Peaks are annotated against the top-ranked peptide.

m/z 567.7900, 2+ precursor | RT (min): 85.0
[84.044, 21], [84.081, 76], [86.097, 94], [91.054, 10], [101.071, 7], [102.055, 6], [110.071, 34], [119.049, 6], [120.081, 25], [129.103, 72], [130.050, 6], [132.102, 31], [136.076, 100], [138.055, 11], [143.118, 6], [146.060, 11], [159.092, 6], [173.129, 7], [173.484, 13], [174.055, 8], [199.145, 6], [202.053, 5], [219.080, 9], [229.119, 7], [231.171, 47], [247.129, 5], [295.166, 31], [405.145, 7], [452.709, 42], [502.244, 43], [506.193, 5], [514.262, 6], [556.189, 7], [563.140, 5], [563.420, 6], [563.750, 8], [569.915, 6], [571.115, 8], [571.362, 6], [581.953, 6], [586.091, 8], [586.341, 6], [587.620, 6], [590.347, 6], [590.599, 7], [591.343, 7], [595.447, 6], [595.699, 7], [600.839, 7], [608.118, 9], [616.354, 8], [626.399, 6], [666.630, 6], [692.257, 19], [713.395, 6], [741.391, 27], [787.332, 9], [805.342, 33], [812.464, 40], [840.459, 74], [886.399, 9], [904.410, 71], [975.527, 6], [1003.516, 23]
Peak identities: 86.097 (imm(L/I)), 132.102 (y1), 219.080 (b2), 231.171 (y2), 405.145 (b4), 506.193 (b5), 692.257 (b7), 787.332 (b8-H2O), 805.342 (b8), 886.399 (b9-H2O), 904.410 (b9)
Shortlist:
#1 AM(+15.99)ADTADLVVL | confident
PTMs: oxidation on M2; Chemical formula: C48H83N11O18S; Calculated mass: 1133.5638 Da; Mass error: +1.4 ppm; Cleavages seen: 7 of 10; Protein match: DNA ligase 3 (LIG3, P49916); Position in protein: 685-695; Species: Homo sapiens; Observed mass: 1133.565 Da

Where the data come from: Sample species: Homo sapiens. Conditions of this sample: run type: fraction series; strain: SK-N-MC expressing HLA-A*02:01; material: cells; health: Ewing sarcoma; treatment: interferon gamma; dose: 100 IU/mL; time: 24 h; extract: HLA class I peptides (bb7.2 immunoprecipitation); fraction: 6. Sample preparation did not include digestion with a protease. Note that the data were acquired on Orbitrap Fusion with HCD fragmentation.